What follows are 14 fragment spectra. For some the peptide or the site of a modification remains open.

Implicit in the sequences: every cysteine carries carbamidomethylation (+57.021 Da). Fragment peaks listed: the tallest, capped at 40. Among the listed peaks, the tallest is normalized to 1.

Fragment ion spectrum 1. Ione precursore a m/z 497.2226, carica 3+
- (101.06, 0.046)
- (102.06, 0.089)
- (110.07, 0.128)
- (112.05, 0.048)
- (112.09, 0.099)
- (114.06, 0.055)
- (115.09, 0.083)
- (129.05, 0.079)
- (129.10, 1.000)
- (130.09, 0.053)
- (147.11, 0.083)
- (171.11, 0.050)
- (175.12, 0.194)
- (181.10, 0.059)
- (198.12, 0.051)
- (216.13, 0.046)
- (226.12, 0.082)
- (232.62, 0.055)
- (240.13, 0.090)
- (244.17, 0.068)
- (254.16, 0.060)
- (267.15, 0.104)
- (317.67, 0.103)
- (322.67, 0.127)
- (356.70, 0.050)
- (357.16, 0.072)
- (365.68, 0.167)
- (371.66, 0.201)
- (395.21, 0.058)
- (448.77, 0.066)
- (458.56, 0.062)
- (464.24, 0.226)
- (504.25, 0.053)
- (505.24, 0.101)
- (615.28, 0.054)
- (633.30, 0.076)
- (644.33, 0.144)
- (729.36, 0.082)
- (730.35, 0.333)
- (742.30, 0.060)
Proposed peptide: unassigned
Observed mass: 1488.646 Da

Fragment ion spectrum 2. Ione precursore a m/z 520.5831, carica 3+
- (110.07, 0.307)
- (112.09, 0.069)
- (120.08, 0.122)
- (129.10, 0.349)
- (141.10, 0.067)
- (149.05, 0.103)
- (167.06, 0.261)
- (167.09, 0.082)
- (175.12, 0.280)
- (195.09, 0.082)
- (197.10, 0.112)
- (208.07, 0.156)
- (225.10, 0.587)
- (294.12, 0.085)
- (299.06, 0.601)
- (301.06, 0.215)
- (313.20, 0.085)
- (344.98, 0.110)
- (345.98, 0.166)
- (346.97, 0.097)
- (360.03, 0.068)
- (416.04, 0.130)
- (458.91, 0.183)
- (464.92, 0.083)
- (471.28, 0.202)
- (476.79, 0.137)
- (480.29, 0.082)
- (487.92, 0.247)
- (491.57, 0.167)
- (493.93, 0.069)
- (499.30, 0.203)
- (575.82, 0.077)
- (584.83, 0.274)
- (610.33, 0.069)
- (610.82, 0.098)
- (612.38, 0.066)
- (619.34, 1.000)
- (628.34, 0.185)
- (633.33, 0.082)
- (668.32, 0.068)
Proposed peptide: SHSES(ph)PSRLPINR (about even, 55%); else SHS(ph)ESPSRLPINR (about even, 40%)
Localization is not certain.
Protein match: Adenomatous polyposis coli protein (APC, P25054)
Species: Homo sapiens
Observed mass: 1558.727 Da
Ion assignments for the first candidate: 110.07 = imm(H), 112.09 = imm(R-NH3), 175.12 = y1, 197.10 = a2, 225.10 = b2, 294.12 = b3-H2O, 476.79 = y8 2+, 487.92 = parent-H3PO4 3+, 491.57 = y12 3+, 499.30 = y4, 575.82 = y10-H3PO4 2+, 612.38 = y5, 619.34 = y11-H3PO4 2+, 668.32 = y11 2+

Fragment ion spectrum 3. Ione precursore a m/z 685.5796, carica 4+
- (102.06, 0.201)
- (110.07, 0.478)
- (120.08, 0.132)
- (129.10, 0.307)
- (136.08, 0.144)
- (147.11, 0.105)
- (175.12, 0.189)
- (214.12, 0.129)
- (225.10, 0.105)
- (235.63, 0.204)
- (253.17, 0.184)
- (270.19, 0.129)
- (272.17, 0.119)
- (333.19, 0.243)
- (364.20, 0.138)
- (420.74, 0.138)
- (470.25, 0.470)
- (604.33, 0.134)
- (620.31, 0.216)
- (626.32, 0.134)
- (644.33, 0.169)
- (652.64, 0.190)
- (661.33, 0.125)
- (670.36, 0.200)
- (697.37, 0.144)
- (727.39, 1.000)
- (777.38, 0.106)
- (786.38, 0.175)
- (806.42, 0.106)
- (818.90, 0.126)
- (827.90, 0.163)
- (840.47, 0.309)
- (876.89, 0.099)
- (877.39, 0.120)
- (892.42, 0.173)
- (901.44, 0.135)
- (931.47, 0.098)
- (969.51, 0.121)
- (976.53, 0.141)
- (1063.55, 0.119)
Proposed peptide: LRPYFEGLSHSS(ph)SQTEIGSIHSAR (less likely, 35%); else LRPYFEGLSHSSS(ph)QTEIGSIHSAR (less likely, 35%); else LRPYFEGLSHS(ph)SSQTEIGSIHSAR (less likely, 20%); else LRPYFEGLSHSSSQT(ph)EIGSIHSAR (less likely, 5%)
Localization is not certain.
Protein match: Phosphofurin acidic cluster sorting protein 2 (PACS2, Q86VP3)
Species: Homo sapiens
Observed mass: 2738.289 Da
Ion assignments for the first candidate: 102.06 = imm(E), 110.07 = imm(H), 120.08 = imm(F), 136.08 = imm(Y), 175.12 = y1, 225.10 = internal SH, 235.63 = y4 2+, 253.17 = b2-NH3, 270.19 = b2, 333.19 = y3, 364.20 = y7 2+, 420.74 = y8 2+, 470.25 = y4, 644.33 = b11 2+, 670.36 = y6, 727.39 = y7, 786.38 = b14-H3PO4 2+, 806.42 = b6, 840.47 = y8, 876.89 = b15-H2O 2+, 877.39 = b15-NH3 2+, 901.44 = b16-H3PO4 2+, 969.51 = y9, 976.53 = b8, 1063.55 = b9

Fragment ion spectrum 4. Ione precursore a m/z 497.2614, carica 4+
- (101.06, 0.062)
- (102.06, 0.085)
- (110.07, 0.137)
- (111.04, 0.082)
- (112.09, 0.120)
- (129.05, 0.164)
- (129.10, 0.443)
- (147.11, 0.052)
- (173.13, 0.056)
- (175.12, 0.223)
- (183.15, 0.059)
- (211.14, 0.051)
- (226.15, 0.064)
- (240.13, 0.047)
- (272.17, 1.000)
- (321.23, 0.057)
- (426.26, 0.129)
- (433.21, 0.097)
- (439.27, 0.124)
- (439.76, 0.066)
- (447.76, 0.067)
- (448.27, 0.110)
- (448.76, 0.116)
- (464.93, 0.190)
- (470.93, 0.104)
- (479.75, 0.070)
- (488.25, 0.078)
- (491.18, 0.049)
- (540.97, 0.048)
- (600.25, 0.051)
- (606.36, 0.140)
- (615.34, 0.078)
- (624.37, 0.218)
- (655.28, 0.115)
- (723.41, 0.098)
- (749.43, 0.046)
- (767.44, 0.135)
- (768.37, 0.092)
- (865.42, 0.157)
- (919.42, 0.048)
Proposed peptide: unassigned
Observed mass: 1985.016 Da

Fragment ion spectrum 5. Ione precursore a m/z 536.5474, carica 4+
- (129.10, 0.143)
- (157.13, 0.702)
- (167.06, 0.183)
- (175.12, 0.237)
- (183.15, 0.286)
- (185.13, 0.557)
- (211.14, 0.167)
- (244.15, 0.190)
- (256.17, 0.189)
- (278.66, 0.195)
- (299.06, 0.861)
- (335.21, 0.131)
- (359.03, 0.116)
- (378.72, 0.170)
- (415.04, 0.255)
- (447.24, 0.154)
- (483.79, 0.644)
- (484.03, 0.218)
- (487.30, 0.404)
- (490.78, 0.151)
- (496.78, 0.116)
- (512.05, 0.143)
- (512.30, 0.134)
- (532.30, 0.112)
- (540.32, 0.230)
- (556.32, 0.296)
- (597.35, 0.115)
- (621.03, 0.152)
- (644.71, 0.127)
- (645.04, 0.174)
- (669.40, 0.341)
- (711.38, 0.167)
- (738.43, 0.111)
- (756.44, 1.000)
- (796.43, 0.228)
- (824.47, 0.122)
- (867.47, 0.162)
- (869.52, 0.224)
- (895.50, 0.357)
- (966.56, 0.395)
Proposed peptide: LAALKRPDDVPLSLS(ph)PSKR (almost certain, 99%)
Protein match: Leucine-rich repeat and WD repeat-containing protein 1 (LRWD1, Q9UFC0)
Species: Homo sapiens
Observed mass: 2142.160 Da
Ion assignments: 157.13 = a2, 175.12 = y1, 183.15 = internal PL-CO, 185.13 = b2, 211.14 = internal PL, 244.15 = y4 2+, 256.17 = b3, 278.66 = y5-H3PO4 2+, 335.21 = y6-H3PO4 2+, 378.72 = y7-H3PO4 2+, 483.79 = y9-H3PO4 2+, 487.30 = y4, 490.78 = b9 2+, 512.05 = parent-H3PO4 4+, 512.30 = parent-H3PO4 4+ iso1, 540.32 = b10 2+, 556.32 = y5-H3PO4, 669.40 = y6-H3PO4, 756.44 = y7-H3PO4, 869.52 = y8-H3PO4

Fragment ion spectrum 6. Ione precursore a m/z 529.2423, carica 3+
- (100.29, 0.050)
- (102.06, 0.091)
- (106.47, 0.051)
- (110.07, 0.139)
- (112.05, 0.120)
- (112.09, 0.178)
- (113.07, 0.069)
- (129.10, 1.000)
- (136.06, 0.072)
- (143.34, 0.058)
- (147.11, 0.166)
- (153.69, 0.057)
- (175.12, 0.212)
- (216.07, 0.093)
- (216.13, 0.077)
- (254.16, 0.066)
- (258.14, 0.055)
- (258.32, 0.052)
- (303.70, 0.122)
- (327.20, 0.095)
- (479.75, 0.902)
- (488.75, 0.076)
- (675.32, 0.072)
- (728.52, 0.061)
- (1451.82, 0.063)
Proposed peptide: no peptide assigned
Observed mass: 1584.705 Da

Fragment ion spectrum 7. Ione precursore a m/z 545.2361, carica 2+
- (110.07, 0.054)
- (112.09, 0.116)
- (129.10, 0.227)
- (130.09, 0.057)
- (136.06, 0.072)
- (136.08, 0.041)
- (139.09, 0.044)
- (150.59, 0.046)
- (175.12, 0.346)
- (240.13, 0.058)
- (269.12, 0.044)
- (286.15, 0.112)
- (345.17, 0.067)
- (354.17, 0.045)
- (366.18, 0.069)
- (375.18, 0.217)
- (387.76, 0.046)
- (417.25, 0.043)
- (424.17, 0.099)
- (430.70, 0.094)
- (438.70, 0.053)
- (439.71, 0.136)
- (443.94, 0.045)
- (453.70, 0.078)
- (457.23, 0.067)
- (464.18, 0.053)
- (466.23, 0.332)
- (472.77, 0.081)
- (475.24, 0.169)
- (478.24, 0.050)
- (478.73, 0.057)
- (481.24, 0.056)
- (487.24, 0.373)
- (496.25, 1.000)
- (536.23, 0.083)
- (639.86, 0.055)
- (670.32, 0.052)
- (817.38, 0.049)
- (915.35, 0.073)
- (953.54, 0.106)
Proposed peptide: none found
Observed mass: 1088.458 Da

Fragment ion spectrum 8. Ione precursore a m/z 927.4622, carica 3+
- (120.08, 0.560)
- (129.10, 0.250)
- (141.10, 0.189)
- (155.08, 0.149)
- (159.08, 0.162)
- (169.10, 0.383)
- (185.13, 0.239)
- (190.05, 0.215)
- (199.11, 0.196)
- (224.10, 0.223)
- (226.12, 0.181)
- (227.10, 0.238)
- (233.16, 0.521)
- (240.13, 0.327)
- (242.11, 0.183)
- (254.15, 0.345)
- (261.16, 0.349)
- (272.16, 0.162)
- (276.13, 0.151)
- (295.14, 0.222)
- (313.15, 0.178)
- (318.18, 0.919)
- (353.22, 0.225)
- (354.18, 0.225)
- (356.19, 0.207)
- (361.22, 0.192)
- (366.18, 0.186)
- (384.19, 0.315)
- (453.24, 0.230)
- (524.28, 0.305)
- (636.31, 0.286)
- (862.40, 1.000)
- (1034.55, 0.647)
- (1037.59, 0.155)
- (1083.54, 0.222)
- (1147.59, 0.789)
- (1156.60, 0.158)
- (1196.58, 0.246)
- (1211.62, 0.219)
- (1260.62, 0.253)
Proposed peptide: none found
Observed mass: 2779.365 Da

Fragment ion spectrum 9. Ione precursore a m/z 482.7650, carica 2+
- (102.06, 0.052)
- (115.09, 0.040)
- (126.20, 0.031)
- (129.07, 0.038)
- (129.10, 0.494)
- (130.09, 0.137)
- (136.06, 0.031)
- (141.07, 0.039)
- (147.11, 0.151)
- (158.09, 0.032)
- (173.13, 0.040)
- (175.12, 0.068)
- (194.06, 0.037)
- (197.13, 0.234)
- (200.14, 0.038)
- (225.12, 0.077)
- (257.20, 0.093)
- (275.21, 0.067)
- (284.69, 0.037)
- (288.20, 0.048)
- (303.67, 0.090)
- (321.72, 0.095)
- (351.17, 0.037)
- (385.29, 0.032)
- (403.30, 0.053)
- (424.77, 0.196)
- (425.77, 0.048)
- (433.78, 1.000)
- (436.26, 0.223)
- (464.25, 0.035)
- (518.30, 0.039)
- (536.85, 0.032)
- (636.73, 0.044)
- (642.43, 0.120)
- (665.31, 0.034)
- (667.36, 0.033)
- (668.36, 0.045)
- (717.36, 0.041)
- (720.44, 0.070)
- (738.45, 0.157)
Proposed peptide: no confident match
Observed mass: 963.515 Da

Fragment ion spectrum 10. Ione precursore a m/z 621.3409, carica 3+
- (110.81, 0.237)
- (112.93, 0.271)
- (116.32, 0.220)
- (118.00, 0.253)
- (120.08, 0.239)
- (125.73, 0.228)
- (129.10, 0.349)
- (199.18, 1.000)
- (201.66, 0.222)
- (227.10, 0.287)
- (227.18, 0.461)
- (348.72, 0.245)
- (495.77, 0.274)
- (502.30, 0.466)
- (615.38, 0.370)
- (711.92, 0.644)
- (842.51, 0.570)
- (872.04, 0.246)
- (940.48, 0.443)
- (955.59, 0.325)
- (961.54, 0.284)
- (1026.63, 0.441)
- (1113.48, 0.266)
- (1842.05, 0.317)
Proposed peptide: no peptide assigned
Observed mass: 1861.001 Da

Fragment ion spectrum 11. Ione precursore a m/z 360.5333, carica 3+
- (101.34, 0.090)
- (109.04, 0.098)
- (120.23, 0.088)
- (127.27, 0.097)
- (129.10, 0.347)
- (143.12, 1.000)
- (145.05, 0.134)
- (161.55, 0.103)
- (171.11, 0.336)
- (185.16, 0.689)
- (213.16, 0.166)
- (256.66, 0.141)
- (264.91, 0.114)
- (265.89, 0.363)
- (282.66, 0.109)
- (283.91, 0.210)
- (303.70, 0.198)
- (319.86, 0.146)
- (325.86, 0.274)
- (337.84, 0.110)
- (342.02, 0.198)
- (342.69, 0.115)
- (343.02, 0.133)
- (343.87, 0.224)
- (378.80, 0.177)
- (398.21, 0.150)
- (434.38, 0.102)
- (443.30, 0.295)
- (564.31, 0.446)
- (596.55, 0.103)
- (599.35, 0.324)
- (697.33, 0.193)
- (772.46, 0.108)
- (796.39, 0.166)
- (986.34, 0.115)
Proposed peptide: AVIVSS(ph)PKAK (highly likely, 95%)
Protein match: Zinc finger protein 638 (ZNF638, Q14966)
Species: Homo sapiens
Observed mass: 1078.578 Da
Ion assignments: 129.10 = y1-H2O, 143.12 = a2, 171.11 = b2, 256.66 = y5-H3PO4 2+, 443.30 = y4, 599.35 = y6-H3PO4, 697.33 = y6, 796.39 = y7

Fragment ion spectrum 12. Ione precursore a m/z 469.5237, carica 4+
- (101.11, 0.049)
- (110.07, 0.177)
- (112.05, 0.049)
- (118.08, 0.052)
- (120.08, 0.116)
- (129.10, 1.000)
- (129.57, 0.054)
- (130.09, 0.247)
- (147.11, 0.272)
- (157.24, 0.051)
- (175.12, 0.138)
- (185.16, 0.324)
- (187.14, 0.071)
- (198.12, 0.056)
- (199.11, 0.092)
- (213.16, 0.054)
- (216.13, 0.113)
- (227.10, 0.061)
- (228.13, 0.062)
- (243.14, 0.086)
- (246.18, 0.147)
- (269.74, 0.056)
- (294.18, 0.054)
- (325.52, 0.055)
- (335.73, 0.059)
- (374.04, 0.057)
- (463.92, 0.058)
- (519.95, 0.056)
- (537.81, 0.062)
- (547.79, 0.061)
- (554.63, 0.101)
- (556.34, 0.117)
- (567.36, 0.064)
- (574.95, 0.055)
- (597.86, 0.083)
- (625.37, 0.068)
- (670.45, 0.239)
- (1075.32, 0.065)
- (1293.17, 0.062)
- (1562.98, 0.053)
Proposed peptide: none found
Observed mass: 1874.066 Da

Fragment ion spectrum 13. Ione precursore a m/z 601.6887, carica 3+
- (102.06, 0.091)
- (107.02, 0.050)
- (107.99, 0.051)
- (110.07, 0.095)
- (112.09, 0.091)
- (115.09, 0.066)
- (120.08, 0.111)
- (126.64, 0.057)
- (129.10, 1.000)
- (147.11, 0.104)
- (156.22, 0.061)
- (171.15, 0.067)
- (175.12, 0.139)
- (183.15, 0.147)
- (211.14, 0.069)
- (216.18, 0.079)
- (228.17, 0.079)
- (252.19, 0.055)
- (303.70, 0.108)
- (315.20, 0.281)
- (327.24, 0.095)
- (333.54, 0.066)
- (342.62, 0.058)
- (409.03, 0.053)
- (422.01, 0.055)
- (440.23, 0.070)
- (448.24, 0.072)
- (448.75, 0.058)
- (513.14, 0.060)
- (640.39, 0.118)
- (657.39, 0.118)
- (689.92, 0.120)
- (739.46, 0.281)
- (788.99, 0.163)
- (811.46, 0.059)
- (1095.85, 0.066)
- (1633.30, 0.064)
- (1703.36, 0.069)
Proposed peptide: no peptide assigned
Observed mass: 1802.044 Da

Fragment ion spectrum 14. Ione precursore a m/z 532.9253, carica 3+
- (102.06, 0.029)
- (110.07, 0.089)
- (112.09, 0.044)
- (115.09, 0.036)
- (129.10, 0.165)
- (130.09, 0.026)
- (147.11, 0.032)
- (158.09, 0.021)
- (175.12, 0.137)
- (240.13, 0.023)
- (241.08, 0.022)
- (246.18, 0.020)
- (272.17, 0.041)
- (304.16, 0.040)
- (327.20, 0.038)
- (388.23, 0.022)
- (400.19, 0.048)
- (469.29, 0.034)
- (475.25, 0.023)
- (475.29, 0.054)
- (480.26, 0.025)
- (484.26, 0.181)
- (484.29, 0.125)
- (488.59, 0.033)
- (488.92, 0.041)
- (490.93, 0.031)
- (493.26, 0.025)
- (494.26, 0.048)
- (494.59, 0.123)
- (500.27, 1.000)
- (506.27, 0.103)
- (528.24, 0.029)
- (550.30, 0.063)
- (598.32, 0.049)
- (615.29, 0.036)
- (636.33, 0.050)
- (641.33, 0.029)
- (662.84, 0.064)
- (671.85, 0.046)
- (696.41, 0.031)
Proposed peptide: no peptide assigned
Observed mass: 1595.754 Da

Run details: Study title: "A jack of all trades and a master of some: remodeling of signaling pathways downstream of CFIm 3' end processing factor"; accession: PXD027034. Species: Homo sapiens. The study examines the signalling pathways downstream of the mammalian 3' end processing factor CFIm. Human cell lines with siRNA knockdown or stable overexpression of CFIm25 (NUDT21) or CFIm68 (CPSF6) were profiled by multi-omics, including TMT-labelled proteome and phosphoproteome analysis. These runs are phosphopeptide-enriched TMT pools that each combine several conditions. Urea lysis, reduction and alkylation, Lys-C/trypsin digestion, C18 desalting, TMT 6-plex labelling, IMAC phosphopeptide enrichment; nano-LC C18 90 min gradient, Q Exactive HF, top-10 data-dependent acquisition. The experiment used Q Exactive HF as its mass spectrometer.